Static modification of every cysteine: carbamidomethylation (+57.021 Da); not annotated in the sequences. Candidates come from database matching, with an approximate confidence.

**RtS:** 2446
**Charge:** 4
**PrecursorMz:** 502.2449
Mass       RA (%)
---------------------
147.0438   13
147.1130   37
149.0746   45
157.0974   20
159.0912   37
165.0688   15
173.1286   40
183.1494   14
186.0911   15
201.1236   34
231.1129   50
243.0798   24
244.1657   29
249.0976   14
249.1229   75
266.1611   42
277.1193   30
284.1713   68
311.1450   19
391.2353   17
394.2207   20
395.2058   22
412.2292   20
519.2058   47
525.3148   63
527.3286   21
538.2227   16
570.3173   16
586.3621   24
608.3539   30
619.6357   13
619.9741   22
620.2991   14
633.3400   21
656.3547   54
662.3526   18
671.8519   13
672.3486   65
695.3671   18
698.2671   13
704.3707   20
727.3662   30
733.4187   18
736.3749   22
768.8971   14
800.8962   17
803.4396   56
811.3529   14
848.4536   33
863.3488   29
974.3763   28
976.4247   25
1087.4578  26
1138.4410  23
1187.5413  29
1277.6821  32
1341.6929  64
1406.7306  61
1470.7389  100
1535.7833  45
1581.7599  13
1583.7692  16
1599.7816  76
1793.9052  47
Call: MQFEEGERDLVM[+15.9949]LQHK [0.50]; else M[+15.9949]QFEEGERDLVMLQHK [0.45]
The doubt is over which residue is modified.
Source protein: Saccharopine dehydrogenase [NADP(+), L-glutamate-forming] (SMACR_02595, A0A8S9A061)
Location: 341-356
Peak identities for the leading candidate: y1 = 147.1130, y2 = 284.1713, y3 = 412.2292, y4 = 525.3148, y5 = 672.3486, y11 = 1341.6929, y12 = 1470.7389, y13 = 1599.7816, y2-H2O = 266.1611, y3-H2O = 394.2207, y3-NH3 = 395.2058, y5-CH4SO = 608.3539, y11-H2O^2+ = 662.3526, y12-CH4SO = 1406.7306, y12-NH3^2+ = 727.3662, y13-CH4SO = 1535.7833, y13-H2O = 1581.7599, b2-NH3 = 243.0798

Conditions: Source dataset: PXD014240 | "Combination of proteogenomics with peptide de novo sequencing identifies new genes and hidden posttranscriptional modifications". Organism of origin: Sordaria macrospora. Recorded for this sample: strain: R19027 (wild type); genotype: wild type; genome: PRJNA391581; material: mycelium; time: 7 days; medium: BMM liquid medium; method: trypsin digestion, pH 8. The digestion used trypsin.